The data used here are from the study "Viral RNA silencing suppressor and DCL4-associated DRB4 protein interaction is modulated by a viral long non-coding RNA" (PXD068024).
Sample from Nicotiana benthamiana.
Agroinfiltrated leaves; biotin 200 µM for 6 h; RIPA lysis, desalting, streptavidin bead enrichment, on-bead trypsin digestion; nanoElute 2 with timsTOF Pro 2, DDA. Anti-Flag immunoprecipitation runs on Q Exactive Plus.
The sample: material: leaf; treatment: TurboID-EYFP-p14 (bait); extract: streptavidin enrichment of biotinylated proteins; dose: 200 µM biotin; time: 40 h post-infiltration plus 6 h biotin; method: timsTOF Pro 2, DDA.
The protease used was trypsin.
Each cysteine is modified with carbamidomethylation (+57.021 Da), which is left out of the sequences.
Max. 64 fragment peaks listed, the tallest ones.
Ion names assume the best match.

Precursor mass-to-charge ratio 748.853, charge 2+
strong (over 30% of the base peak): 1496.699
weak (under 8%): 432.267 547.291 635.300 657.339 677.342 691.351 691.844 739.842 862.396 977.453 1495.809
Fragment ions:
* 432.267 = y3 +TRR
* 547.291 = y4 +D
* 862.396 = y7 +ADE
* 635.300 = b5
* 739.842 = parent-H2O++
* 1496.699 = parent
Match: DIYKDADEDTRR
Match confidence: fairly high
Modified residues: none | Elemental formula: C61H97N19O25 | Share of listed intensity explained: 89% | Bond coverage: 3 of 11 | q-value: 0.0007 | Observed mass: 1495.691 Da